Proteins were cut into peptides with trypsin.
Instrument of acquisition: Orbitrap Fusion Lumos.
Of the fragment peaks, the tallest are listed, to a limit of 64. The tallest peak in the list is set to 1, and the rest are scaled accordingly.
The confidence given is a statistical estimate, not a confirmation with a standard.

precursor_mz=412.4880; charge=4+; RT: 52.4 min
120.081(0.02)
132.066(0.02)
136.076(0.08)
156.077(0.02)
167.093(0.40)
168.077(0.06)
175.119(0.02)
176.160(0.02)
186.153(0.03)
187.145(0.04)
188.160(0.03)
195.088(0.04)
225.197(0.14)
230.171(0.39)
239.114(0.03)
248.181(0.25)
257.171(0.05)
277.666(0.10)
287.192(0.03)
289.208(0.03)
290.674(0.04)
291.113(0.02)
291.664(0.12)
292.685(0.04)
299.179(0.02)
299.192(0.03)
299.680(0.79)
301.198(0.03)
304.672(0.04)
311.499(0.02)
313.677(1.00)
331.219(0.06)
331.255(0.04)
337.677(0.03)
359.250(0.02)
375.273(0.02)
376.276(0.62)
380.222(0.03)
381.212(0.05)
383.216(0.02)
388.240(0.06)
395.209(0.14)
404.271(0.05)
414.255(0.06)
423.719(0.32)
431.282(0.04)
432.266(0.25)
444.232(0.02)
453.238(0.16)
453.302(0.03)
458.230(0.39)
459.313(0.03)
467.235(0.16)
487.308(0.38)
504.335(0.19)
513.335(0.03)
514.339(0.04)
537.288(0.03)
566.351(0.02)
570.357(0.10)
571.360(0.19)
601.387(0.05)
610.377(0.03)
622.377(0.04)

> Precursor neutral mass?
The m/z less the proton mass (1.00728), all multiplied by 4, is 1645.923 Da.

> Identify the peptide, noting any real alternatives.
[TMT6plex]-TTH[Carbamidomethyl]YGSLPQK[TMT6plex] (high, 90%)

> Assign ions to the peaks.
Y immonium at 136.076; whole tag at 230.171; y3-NH3²⁺ at 292.685; y3²⁺ at 301.198; b3-H2O²⁺ at 304.672; b3²⁺ at 313.677; b1 at 331.219; y1-NH3 at 359.250; y1 at 376.276; b4²⁺ at 395.209; a2 at 404.271; b2-H2O at 414.255; b5²⁺ at 423.719; b2 at 432.266; b6-H2O²⁺ at 458.230; b6²⁺ at 467.235; y2-NH3 at 487.308; y2 at 504.335; y3 at 601.387